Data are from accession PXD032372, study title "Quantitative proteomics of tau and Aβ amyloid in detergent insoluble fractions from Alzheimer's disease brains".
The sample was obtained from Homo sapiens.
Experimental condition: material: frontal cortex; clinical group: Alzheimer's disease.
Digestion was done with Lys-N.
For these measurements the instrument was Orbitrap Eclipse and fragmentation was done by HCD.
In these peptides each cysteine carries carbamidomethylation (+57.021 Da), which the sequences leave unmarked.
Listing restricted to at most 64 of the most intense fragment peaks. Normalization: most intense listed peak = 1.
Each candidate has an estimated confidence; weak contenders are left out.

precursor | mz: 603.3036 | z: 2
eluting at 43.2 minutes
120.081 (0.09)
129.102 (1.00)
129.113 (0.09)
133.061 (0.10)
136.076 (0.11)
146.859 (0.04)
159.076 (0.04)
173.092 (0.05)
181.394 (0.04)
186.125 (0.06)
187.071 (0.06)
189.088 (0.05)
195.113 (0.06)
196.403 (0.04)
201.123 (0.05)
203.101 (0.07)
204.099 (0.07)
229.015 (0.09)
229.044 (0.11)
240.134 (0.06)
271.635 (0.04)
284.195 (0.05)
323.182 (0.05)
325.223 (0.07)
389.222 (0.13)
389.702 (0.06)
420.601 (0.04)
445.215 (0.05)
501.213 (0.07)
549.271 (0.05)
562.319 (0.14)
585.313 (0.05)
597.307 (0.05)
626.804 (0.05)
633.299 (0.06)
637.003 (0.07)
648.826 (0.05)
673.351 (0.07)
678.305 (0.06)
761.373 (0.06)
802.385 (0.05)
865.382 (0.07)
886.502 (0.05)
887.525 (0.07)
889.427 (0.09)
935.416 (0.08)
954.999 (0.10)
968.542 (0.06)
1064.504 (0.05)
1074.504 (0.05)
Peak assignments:
133.061,y1 +N
204.099,y2 +A
389.222,b3 +KLM[+15.9949]
633.299,b5 +PM[+15.9949]
761.373,b6 +Q
889.427,b7 +Q
445.215,b7²⁺
187.071,y2-NH3
325.223,b3-CH4SO
Peptide call: KLM[+15.9949]PM[+15.9949]QQIAN
Certainty: 90%
Molecular formula: C50H88N14O16S2
Calculated mass: 1204.5944 Da
Precursor mass error: -1.5 ppm
Share of listed intensity explained: 16%
Bonds covered: 6 of 9
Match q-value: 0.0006
Taxon: Homo sapiens
Neutral mass: 1204.593 Da
Order taken from the database: K1-M3, P4-M5